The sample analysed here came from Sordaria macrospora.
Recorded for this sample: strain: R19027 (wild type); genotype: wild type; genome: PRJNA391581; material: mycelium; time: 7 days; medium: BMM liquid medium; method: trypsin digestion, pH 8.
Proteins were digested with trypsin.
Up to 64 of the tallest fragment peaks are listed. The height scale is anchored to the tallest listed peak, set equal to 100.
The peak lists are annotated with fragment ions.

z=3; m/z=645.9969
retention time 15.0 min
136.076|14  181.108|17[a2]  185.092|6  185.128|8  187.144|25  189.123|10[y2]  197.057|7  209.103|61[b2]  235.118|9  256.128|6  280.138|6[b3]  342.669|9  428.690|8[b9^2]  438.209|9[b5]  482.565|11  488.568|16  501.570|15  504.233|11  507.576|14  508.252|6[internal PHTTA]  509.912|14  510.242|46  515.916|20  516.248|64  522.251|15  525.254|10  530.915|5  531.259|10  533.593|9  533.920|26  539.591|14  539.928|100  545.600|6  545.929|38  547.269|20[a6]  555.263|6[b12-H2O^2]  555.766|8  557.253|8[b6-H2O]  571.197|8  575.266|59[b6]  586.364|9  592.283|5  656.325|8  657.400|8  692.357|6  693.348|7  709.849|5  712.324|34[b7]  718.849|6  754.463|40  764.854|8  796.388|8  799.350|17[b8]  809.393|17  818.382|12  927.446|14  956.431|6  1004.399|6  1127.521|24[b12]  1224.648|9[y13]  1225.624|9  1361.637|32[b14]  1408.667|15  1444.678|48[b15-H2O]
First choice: HAATGHHSGVTAPHTTALAV
Probability correct: 99%
Next best: none
Theoretical neutral mass: 1934.9711 Da | Share of listed intensity explained: 34% | From protein: Uncharacterized protein (SMACR_02424, A0A8S8ZNQ4) | Protein positions: 273-292 | Species: Sordaria macrospora | Measured neutral mass: 1934.969 Da | Residues the ladder does not order: H1-A2, T4-G5, V10-A12, P13-H14, T15-L18, A19-V20